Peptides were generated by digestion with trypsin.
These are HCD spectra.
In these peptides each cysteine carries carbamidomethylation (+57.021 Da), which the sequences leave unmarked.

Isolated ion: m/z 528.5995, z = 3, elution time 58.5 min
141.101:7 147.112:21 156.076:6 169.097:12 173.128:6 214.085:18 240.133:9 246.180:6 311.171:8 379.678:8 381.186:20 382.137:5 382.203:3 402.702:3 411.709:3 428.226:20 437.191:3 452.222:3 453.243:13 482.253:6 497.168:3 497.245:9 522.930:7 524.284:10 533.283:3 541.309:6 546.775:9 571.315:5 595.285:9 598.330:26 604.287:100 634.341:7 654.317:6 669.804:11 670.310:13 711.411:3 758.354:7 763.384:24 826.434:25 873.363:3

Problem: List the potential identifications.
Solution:
- RAAELGLDHEDMVK: 99%

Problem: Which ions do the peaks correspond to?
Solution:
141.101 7 ?
147.112 21 y(1)
156.076 6 ?
169.097 12 ?
173.128 6 ?
214.085 18 ?
240.133 9 ?
246.180 6 y(2)
311.171 8 ?
379.678 8 y(6)++
381.186 20 ?
382.137 5 internal-DHE
382.203 3 ?
402.702 3 ?
411.709 3 ?
428.226 20 b(4)
437.191 3 y(7)++
452.222 3 ?
453.243 13 ?
482.253 6 b(9)++
497.168 3 ?
497.245 9 ?
522.930 7 precursor-NH3+++
524.284 10 b(5)-NH3
533.283 3 ?
541.309 6 b(5)
546.775 9 b(10)++
571.315 5 ?
595.285 9 b(11)-H2O++
598.330 26 b(6)
604.287 100 b(11)++
634.341 7 ?
654.317 6 ?
669.804 11 b(12)++
670.310 13 y(12)-NH3++
711.411 3 b(7)
758.354 7 y(6)
763.384 24 ?
826.434 25 b(8)
873.363 3 y(7)